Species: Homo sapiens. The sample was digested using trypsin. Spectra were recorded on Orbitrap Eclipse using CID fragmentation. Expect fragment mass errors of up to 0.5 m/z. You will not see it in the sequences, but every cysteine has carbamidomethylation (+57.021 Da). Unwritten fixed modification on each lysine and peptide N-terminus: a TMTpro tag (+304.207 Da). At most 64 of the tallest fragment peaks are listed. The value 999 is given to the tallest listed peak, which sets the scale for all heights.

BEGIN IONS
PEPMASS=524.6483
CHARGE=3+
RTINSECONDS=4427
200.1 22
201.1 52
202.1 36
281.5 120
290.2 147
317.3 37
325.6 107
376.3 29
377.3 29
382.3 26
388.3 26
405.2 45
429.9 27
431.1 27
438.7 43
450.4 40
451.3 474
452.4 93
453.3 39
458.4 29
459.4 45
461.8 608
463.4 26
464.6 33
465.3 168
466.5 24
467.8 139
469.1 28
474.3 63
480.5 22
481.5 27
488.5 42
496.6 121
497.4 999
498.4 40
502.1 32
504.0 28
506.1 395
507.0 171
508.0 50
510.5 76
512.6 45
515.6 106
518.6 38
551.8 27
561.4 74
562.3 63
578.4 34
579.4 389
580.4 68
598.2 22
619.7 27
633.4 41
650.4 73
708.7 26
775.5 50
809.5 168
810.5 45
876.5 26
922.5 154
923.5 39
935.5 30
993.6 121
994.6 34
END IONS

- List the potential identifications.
  LFDELAQK [0.99]

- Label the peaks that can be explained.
  * 497.4 = b6 2+
* 461.8 = b5 2+
* 451.3 = y1
* 579.4 = y2
* 809.5 = b4
* 922.5 = b5
* 290.2 = y2 2+
* 993.6 = b6
* 325.6 = y3 2+
* 452.4 = y1 M+1
* 650.4 = y3
* 580.4 = y2 M+1
* 405.2 = b4 2+
* 810.5 = b4 M+1
* 633.4 = y3-NH3
* 923.5 = b5 M+1
* 994.6 = b6 M+1
* 382.3 = y4 2+

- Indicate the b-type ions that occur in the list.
  b4, b5 and b6.

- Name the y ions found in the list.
  y1, y2, y3 and y4.

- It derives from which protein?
  AFG1-like ATPase (AFG1L, Q8WV93), residues 310 to 317.